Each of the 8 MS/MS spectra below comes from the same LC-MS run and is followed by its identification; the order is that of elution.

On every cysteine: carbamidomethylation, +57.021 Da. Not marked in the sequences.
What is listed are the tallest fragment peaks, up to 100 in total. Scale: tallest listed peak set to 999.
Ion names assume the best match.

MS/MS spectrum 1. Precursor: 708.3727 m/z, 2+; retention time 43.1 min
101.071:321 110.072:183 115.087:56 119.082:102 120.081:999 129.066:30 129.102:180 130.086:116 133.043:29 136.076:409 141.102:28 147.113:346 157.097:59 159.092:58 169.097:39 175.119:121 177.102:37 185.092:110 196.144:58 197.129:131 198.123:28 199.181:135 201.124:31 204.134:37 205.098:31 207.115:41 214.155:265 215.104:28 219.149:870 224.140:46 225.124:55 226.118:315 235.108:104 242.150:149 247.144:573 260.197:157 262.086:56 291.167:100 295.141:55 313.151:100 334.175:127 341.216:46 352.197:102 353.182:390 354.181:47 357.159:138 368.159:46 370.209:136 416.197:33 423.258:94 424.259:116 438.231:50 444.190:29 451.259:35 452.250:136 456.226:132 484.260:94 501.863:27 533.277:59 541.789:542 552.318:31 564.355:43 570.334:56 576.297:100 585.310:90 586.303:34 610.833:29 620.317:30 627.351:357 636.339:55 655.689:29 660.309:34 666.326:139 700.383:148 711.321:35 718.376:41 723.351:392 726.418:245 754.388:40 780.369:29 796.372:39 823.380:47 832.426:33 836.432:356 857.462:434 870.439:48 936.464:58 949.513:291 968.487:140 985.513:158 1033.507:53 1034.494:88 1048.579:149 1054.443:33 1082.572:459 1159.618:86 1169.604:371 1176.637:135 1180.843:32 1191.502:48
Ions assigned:
mz,ion
147.11,y(1)
260.20,y(2)
423.26,y(3)
570.33,y(4)
627.35,y(5)
726.42,y(6)
857.46,y(7)
985.51,y(8)
1082.57,y(9)
541.79,y(9) 2+
1169.60,y(10)
585.31,y(10) 2+
247.14,b(2)
334.18,b(3)
129.10,y(1)-H2O
130.09,y(1)-NH3
552.32,y(4)-H2O
968.49,y(8)-NH3
533.28,y(9)-NH3 2+
576.30,y(10)-H2O 2+
219.15,a(2)
157.10,VG internal
177.10,GF-CO internal
185.09,SP internal
198.12,PQ-CO internal
205.10,GF internal
207.12,FS-CO internal
226.12,PQ internal
235.11,FS internal
295.14,SPQ-H2O internal
313.15,SPQ internal
357.16,PQM internal
368.16,GFY internal
416.20,QMVG internal
444.19,SPQM internal
456.23,PQMV internal
101.07,immonium Q
120.08,immonium F
136.08,immonium Y
Top hit: VFSPQMVGFYIK [almost certain, 99%]
Precursor error: -0.7 ppm; Share of listed intensity explained: 61%; Bonds covered: 10 of 11; Protein: Small subunit processome component 20 homolog (UTP20, O75691); Protein positions: 470-481; Residues whose order the peaks leave open: V1-F2

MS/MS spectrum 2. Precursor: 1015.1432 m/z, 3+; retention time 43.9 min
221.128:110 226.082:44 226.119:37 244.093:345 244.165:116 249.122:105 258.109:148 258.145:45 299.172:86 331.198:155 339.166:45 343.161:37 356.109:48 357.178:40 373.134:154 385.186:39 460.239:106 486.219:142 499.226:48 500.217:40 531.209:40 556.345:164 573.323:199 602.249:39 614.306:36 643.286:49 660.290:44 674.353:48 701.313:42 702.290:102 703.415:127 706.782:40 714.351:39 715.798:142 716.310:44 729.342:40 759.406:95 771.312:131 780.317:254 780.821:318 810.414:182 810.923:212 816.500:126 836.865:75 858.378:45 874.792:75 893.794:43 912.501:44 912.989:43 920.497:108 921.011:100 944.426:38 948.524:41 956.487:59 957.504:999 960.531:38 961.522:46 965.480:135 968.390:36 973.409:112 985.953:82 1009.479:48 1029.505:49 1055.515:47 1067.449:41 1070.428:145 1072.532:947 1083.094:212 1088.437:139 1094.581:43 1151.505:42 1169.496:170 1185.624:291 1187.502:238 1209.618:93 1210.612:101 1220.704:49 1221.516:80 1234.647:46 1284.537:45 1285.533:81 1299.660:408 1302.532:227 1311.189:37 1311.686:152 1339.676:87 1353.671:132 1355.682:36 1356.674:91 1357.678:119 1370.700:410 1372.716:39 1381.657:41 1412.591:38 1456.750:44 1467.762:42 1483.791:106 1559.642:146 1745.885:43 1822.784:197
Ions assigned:
mz,ion
244.17,y(2)
331.20,y(3)
460.24,y(4)
573.32,y(5)
759.41,y(6)
957.50,y(8)
1072.53,y(9)
1185.62,y(10)
1299.66,y(11)
1370.70,y(12)
1483.79,y(13)
244.09,b(2)
357.18,b(3)
486.22,b(4)
614.31,b(5)
729.34,b(6)
858.38,b(7)
973.41,b(8)
1088.44,b(9)
1187.50,b(10)
1302.53,b(11)
715.80,b(12) 2+
1559.64,b(13)
780.32,b(13) 2+
836.87,b(14) 2+
985.95,b(17) 2+
1055.52,y(9)-NH3
1353.67,y(12)-NH3
226.08,b(2)-H2O
339.17,b(3)-H2O
1070.43,b(9)-H2O
1169.50,b(10)-H2O
1284.54,b(11)-H2O
1412.59,b(12)-H2O
771.31,b(13)-H2O 2+
258.11,QE internal
258.15,EK internal
299.17,LAN internal
343.16,VDQ internal
373.13,DQE internal
385.19,PTW internal
500.22,DPTW internal
780.82,b(13) 2+ 13C
1285.53,b(11)-H2O 13C
Top hit: ENIEKDEDDVDQELANIDPTWIESPK picked at isotope +1 [highly likely, 90%]
Share of listed intensity explained: 65%; Bonds covered: 22 of 25; Protein: SRSF protein kinase 2 (SRPK2, P78362); Protein positions: 357-382; Residues whose order the peaks leave open: E1-N2, P19-T20, P25-K26

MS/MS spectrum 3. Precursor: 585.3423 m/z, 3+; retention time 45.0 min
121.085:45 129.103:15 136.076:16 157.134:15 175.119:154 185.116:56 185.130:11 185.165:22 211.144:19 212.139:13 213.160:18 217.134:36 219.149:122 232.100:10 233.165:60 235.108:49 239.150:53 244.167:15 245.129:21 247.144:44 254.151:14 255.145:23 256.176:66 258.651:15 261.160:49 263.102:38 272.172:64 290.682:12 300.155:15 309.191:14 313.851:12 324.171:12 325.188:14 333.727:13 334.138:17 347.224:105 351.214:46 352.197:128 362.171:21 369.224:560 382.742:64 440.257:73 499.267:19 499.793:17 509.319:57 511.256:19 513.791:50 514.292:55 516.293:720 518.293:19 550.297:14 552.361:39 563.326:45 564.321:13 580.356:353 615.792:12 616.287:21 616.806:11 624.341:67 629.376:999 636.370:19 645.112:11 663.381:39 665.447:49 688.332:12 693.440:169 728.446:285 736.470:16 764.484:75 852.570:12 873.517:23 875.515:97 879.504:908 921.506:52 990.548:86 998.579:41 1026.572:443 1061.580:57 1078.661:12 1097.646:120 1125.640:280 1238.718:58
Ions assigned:
mz,ion
175.12,y(1)
272.17,y(2)
369.22,y(3)
185.12,y(3) 2+
516.29,y(4)
258.65,y(4) 2+
629.38,y(5)
728.45,y(6)
875.52,y(7)
990.55,y(8)
1061.58,y(9)
256.18,b(2)
509.32,b(5)
580.36,b(6)
290.68,b(6) 2+
693.44,b(7)
347.22,b(7) 2+
764.48,b(8)
382.74,b(8) 2+
879.50,b(9)
440.26,b(9) 2+
1026.57,b(10)
513.79,b(10) 2+
1125.64,b(11)
563.33,b(11) 2+
1238.72,b(12)
255.15,y(2)-NH3
351.21,y(3)-H2O
352.20,y(3)-NH3
499.27,y(4)-NH3
239.15,b(2)-NH3
552.36,a(6)
665.45,a(7)
998.58,a(10)
1097.65,a(11)
157.13,AI-CO internal
185.13,AI internal
185.17,VI-CO internal
213.16,VI internal
217.13,FP-CO internal
219.15,FV-CO internal
233.17,IF-CO internal
235.11,DF-CO internal
245.13,FP internal
247.14,FV internal
254.15,PGV internal
261.16,IF internal
263.10,DF internal
300.16,IAD internal
325.19,PGVA internal
334.14,ADF internal
362.17,DFV internal
514.29,b(10) 2+ 13C
Top hit: VRPGVAIADFVIFPPR [almost certain, 99%]
Precursor error: +0.7 ppm; Share of listed intensity explained: 92%; Bonds covered: 12 of 15; Protein: Homogentisate 1,2-dioxygenase (HGD, Q93099); Protein positions: 306-321; Residues whose order the peaks leave open: V1-R2, P3-V5

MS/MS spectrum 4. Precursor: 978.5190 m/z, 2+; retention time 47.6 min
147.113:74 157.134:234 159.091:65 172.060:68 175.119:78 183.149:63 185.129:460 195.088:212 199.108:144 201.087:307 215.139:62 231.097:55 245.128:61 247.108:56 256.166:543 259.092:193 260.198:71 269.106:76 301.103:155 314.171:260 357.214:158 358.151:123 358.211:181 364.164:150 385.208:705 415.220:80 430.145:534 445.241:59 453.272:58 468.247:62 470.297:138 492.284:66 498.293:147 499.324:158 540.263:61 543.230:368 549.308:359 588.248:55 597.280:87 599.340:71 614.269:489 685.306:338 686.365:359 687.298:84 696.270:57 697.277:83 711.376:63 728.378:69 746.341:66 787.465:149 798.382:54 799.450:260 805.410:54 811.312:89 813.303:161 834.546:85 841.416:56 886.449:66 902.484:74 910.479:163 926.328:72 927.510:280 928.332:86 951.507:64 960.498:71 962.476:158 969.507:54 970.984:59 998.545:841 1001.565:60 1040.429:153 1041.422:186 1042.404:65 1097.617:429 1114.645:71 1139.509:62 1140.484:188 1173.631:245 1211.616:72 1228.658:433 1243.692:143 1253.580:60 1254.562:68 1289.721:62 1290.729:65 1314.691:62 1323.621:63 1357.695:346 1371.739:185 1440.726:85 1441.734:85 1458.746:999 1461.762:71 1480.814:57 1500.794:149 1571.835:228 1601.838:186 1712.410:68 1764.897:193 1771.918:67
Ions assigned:
mz,ion
147.11,y(1)
260.20,y(2)
492.28,y(4)
549.31,y(5)
686.37,y(6)
799.45,y(7)
927.51,y(8)
998.55,y(9)
1097.62,y(10)
1228.66,y(11)
1357.70,y(12)
1458.75,y(13)
1571.84,y(14)
1771.92,y(16)
886.45,y(16) 2+
185.13,b(2)
256.17,b(3)
385.21,b(4)
498.29,b(5)
599.34,b(6)
728.38,b(7)
910.48,y(8)-NH3
1211.62,y(11)-NH3
1440.73,y(13)-H2O
1441.73,y(13)-NH3
841.42,b(8)-H2O
157.13,a(2)
357.21,a(4)
470.30,a(5)
969.51,precursor-H2O 2+
195.09,HG internal
201.09,AE internal
215.14,IT internal
231.10,TE internal
314.17,LAE internal
415.22,AEIT internal
Top hit: ALAEITEMVAQLHGTMIK [almost certain, 99%]
Precursor error: +0.7 ppm; Share of listed intensity explained: 54%; Bonds covered: 15 of 17; Protein: FERM, ARHGEF and pleckstrin domain-containing protein 1 (FARP1, Q9Y4F1); Protein positions: 716-733; Residues whose order the peaks leave open: A1-L2, T15-M16

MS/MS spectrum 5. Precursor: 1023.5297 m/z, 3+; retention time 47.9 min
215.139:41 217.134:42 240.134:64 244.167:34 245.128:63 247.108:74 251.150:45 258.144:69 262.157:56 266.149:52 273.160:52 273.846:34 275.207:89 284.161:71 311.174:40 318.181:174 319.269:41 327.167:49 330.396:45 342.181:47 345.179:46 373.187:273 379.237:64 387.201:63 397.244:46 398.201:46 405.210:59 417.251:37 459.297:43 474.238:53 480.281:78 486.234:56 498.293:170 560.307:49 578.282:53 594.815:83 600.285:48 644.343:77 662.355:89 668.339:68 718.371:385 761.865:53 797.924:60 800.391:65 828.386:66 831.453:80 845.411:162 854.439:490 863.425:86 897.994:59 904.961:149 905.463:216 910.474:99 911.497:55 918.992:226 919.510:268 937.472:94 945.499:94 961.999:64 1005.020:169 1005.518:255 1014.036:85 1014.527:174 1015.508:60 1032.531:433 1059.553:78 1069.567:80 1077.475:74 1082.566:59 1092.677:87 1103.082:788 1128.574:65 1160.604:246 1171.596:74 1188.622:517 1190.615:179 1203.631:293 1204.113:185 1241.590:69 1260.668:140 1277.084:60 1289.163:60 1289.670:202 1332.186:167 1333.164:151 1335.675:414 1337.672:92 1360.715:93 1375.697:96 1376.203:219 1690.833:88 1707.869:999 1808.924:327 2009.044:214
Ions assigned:
mz,ion
275.21,y(2)
718.37,y(6)
831.45,y(7)
945.50,y(8)
1032.53,y(9)
1188.62,y(11)
594.82,y(11) 2+
1335.68,y(12)
668.34,y(12) 2+
1707.87,y(15)
854.44,y(15) 2+
1808.92,y(16)
904.96,y(16) 2+
2009.04,y(18)
1005.02,y(18) 2+
1103.08,y(20) 2+
1203.63,y(22) 2+
1332.19,y(25) 2+
1375.70,y(26) 2+
318.18,b(3)
405.21,b(4)
662.36,b(7)
863.43,b(9)
1059.55,b(11)
1360.72,b(14)
258.14,y(4)-H2O 2+
1014.53,y(9)-H2O
1015.51,y(9)-NH3
1171.60,y(11)-NH3
1690.83,y(15)-NH3
387.20,b(4)-H2O
474.24,b(5)-H2O
644.34,b(7)-H2O
845.41,b(9)-H2O
1128.57,b(12)-H2O
215.14,LT internal
217.13,PF-CO internal
245.13,PF internal
266.15,PVS-H2O internal
284.16,PVS internal
311.17,NPV internal
345.18,GLSS internal
373.19,PFQ internal
397.24,PVSL internal
398.20,SNPV internal
498.29,PVSLT internal
905.46,y(16) 2+ 13C
1005.52,y(18) 2+ 13C
1376.20,y(26) 2+ 13C
Top hit: FGLSSGLSNPVSLTPFQFGVSNLGQEEKK picked at isotope +1 [highly likely, 90%]
Share of listed intensity explained: 70%; Bonds covered: 14 of 28; Protein: Nuclear pore complex protein Nup153 (NUP153, P49790); Protein positions: 983-1011; Residues whose order the peaks leave open: F1-L3, S5-L7, S8-N9, P10-V11, S12-L13, P15-Q17, G19-V20, G24-E27

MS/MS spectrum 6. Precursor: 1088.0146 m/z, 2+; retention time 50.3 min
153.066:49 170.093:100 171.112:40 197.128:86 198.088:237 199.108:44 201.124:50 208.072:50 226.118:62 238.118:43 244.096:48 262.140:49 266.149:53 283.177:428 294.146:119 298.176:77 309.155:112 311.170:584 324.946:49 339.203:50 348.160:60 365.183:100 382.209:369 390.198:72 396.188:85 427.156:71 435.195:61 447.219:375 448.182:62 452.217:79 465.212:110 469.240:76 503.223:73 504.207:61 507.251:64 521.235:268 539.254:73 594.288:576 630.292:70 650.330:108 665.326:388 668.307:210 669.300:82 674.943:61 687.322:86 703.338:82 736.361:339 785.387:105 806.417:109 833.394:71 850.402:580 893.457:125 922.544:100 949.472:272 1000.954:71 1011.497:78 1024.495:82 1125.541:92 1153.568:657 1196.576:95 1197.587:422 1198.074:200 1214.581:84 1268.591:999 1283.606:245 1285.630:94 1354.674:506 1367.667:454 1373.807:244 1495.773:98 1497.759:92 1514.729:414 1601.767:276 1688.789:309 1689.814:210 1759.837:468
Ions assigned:
mz,ion
262.14,y(2)
390.20,y(3)
447.22,y(4)
594.29,y(5)
665.33,y(6)
736.36,y(7)
850.40,y(8)
949.47,y(9)
1153.57,y(11)
448.18,FGQD internal
Top hit: [Acetyl]-M[Oxidation]NLASSFVNGFVNAAFGQDK [highly likely, 90%]
Precursor error: +2.0 ppm; Share of listed intensity explained: 24%; Bonds covered: 9 of 19; Protein: 26S proteasome non-ATPase regulatory subunit 2 (PSMD2, Q13200); Protein positions: 370-389; Residues whose order the peaks leave open: M1-N9, G10-F11, D19-K20

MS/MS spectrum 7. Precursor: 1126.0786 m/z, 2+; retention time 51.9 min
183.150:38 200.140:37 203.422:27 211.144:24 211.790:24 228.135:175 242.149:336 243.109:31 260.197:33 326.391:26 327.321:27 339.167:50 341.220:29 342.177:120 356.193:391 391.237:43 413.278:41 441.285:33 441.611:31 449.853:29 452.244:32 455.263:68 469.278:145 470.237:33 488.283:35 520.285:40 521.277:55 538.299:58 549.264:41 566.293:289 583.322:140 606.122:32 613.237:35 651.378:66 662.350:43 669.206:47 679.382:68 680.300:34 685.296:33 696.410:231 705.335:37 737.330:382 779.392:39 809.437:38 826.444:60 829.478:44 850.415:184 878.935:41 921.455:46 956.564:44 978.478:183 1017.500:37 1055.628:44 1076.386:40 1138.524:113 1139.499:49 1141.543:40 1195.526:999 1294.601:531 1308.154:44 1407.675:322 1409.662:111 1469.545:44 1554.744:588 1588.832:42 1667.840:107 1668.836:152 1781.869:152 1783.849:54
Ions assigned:
mz,ion
260.20,y(2)
391.24,y(3)
520.29,y(4)
680.30,y(5)
737.33,y(6)
850.42,y(7)
921.46,y(8)
978.48,y(9)
1138.52,y(10)
1195.53,y(11)
1294.60,y(12)
1407.68,y(13)
1554.74,y(14)
1667.84,y(15)
1781.87,y(16)
242.15,b(2)
356.19,b(3)
469.28,b(4)
583.32,b(5)
696.41,b(6)
956.56,b(8)
1055.63,b(9)
339.17,b(3)-NH3
452.24,b(4)-NH3
566.29,b(5)-NH3
679.38,b(6)-NH3
826.44,b(7)-NH3
441.29,a(4)
200.14,NL-CO internal
228.14,NL internal
243.11,QN internal
341.22,LNI internal
342.18,NLN internal
455.26,NLNI internal
470.24,QNLN internal
1668.84,y(15) 13C
Top hit: LQNLNIFLVGCGAIGCEMLK picked at isotope +1 [highly likely, 90%]
Share of listed intensity explained: 82%; Bonds covered: 17 of 19; Protein: Ubiquitin-like modifier-activating enzyme 6 (UBA6, A0AVT1); Protein positions: 458-477; Residues whose order the peaks leave open: L1-Q2, L19-K20

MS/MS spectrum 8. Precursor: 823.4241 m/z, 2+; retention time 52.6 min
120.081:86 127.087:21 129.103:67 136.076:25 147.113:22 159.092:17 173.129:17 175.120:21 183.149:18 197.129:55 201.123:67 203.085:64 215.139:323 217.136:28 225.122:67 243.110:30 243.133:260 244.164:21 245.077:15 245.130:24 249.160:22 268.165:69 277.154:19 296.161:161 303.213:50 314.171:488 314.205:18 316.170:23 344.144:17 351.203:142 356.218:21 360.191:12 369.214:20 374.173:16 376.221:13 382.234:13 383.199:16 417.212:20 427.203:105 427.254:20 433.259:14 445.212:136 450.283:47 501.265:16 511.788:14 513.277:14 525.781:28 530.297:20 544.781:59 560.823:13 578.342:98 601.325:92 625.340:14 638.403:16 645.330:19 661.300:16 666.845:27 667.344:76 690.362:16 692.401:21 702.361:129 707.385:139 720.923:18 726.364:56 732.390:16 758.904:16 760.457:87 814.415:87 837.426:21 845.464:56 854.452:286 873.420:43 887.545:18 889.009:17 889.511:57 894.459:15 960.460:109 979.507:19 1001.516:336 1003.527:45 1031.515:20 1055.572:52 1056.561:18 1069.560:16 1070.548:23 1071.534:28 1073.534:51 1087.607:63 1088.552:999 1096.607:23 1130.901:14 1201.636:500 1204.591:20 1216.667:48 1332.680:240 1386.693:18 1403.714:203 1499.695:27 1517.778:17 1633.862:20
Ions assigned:
mz,ion
147.11,y(1)
303.21,y(2)
450.28,y(3)
578.34,y(4)
707.39,y(5)
854.45,y(6)
1001.52,y(7)
501.27,y(7) 2+
1088.55,y(8)
544.78,y(8) 2+
1201.64,y(9)
601.33,y(9) 2+
1332.68,y(10)
666.85,y(10) 2+
1403.71,y(11)
702.36,y(11) 2+
758.90,y(12) 2+
243.13,b(2)
314.17,b(3)
445.21,b(4)
645.33,b(6)
129.10,y(1)-H2O
433.26,y(3)-NH3
690.36,y(5)-NH3
837.43,y(6)-NH3
1070.55,y(8)-H2O
1071.53,y(8)-NH3
1386.69,y(11)-NH3
225.12,b(2)-H2O
296.16,b(3)-H2O
427.20,b(4)-H2O
215.14,a(2)
814.42,precursor-H2O 2+
173.13,LS-CO internal
201.12,LS internal
203.09,AM internal
217.14,ML-CO internal
245.13,ML internal
316.17,LAM internal
120.08,immonium F
Top hit: ELAMLSFFEQFRK [almost certain, 99%]
Precursor error: +0.2 ppm; Share of listed intensity explained: 75%; Bonds covered: 12 of 12; Protein: Exportin-7 (XPO7, Q9UIA9); Protein positions: 547-559; Residues whose order the peaks leave open: none

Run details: Sample from Homo sapiens. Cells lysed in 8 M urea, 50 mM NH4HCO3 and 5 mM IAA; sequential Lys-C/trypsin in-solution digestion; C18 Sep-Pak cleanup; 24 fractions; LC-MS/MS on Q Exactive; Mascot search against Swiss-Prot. Fragmented using HCD.